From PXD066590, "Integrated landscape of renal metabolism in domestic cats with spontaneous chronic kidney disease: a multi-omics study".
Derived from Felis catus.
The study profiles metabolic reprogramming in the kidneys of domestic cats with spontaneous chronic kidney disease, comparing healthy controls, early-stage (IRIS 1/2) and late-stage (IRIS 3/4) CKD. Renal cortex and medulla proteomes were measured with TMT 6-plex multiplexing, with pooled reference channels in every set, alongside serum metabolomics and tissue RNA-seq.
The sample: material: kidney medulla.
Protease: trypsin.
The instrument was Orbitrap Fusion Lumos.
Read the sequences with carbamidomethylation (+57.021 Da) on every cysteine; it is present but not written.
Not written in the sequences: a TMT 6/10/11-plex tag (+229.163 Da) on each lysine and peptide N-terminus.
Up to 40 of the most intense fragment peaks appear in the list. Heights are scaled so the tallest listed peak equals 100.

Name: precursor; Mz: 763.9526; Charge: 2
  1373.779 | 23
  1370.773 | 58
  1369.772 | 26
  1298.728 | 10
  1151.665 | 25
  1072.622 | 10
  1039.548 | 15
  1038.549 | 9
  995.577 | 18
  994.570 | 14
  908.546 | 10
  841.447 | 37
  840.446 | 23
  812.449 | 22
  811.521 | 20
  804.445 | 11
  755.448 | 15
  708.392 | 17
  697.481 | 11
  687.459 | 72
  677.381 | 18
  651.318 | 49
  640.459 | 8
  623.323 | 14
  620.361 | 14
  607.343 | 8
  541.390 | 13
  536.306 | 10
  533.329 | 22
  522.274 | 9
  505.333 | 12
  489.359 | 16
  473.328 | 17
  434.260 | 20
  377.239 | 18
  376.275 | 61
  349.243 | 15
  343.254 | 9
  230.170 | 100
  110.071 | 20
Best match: FGVSGYPTIK
Estimated confidence: near certain, 99%
Mods: only the fixed ones
Formula: C67[13C]8H117N13[15N]2O18
Monoisotopic mass: 1525.8910 Da
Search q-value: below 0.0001
From protein: Protein disulfide-isomerase (PDIA4, A0ABI8A4T8)
Protein positions: 282-291
Measured neutral mass: 1525.891 Da
Residues the ladder does not order: P7-T8
Peak assignments:
whole tag 230.170
y4 687.459
y1 376.275
b6 840.446
b3 533.329
a6 812.449
b2 434.260
b1 377.239
b5 677.381
y2 489.359
a1 349.243
b4 620.361
y7 994.570
a3 505.333
b8 1038.549